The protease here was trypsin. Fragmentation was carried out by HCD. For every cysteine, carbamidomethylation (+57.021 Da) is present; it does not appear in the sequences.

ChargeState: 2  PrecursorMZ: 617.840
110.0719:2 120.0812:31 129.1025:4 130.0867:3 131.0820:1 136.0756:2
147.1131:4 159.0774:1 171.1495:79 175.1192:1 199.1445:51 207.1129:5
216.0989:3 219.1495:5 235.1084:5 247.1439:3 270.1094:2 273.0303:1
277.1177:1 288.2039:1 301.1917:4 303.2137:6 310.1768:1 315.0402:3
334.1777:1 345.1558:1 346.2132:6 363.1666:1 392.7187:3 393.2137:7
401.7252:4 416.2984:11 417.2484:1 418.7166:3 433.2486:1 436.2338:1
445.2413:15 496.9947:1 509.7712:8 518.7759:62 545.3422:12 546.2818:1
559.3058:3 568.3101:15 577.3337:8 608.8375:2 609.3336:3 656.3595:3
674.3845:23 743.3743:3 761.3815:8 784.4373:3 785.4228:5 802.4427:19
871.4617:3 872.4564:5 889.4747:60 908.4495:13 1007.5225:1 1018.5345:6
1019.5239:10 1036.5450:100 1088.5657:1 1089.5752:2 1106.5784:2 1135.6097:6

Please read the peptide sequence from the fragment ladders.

At charge 2+, a precursor m/z of 617.840 gives a neutral mass of 1233.665 Da.

The y series goes from the C-terminus, and its starting value is water plus a proton (19.018):
y1 147.1131: +128.0953 = K
y2 303.2137: +156.1006 = R
y3 416.2984: +113.0847 = L/I
y4 545.3422: +129.0438 = E
y5 674.3845: +129.0423 = a gap consistent with E
y6 802.4427: +128.0582 = Q
y7 889.4747: +87.0320 = S
y8 1036.5450: +147.0703 = F
y9 1135.6097: +99.0647 = V
Remaining mass between the last y ion and MH+: 99.06 = V

Start at 1.007 (a proton) and follow the b series from the N-terminus:
b2 199.1445: +198.1372 = a gap consistent with V + V
b3 346.2132: +147.0687 = F
b4 433.2486: +87.0354 = S
b? 1088.5657: +655.3171 = an open gap
From the final b ion to the whole peptide (MH+ minus water): 128.10 = K

These singly charged ions give only part of the sequence: VVFSQ<129.0423>ELRK. Leu and Ile weigh the same, so both are written L.

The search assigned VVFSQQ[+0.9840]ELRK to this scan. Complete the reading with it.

The gap of 129.0423 is Q[+0.9840], calculated 129.043.
Peptide mass: 1233.672 Da (calculated).

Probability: 0.90
Annotated peaks: 120.0812 [immonium F], 129.1025 [y1-H2O], 130.0867 [y1-NH3], 147.1131 [y1], 171.1495 [a2], 199.1445 [b2], 207.1129 [int(FS-CO)], 216.0989 [int(SQ)], 219.1495 [int(VF-CO)], 235.1084 [int(FS)], 247.1439 [int(VF)], 303.2137 [y2], 334.1777 [int(VFS)], 345.1558 [int(FSQ-H2O)], 346.2132 [b3], 363.1666 [int(FSQ)], 392.7187 [y6-H2O 2+], 393.2137 [y6-NH3 2+], 401.7252 [y6 2+], 416.2984 [y3], 433.2486 [b4], 436.2338 [y7-H2O 2+], 445.2413 [y7 2+], 509.7712 [y8-H2O 2+], 518.7759 [y8 2+], 545.3422 [y4], 559.3058 [y9-H2O 2+], 568.3101 [y9 2+], 608.8375 [prec-H2O 2+], 609.3336 [prec-NH3 2+], 674.3845 [y5], 784.4373 [y6-H2O], 785.4228 [y6-NH3], 802.4427 [y6], 871.4617 [y7-H2O], 872.4564 [y7-NH3], 889.4747 [y7], 1018.5345 [y8-H2O], 1019.5239 [y8-NH3], 1036.5450 [y8], 1088.5657 [b9], 1135.6097 [y9]